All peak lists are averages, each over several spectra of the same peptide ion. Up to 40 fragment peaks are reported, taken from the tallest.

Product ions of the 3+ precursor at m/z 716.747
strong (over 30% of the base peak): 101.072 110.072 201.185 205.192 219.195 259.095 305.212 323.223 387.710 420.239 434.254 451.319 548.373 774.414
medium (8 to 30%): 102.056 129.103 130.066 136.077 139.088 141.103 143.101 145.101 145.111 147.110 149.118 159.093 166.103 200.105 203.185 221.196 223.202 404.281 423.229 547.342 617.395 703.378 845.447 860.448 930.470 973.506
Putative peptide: (+304.21)-DPWAAQVSQLSLPK(+304.21) (confidence 99%)
Chemical formula: C84[13C]14H158N24[15N]2O27 | Monoisotopic mass: 2147.2200 Da | Matched intensity: 32% | Species: Escherichia coli
Marked peaks:
- 101.072: immonium Q
- 159.093: immonium W
- 305.212: whole tag
- 420.239: b1+
- 451.319: y1+
- 548.373: y2+
- 703.378: b3+
- 774.414: b4+
- 845.447: b5+
- 973.506: b6+

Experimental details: The sample was taken from Escherichia coli. Method used for fragmentation: HCD.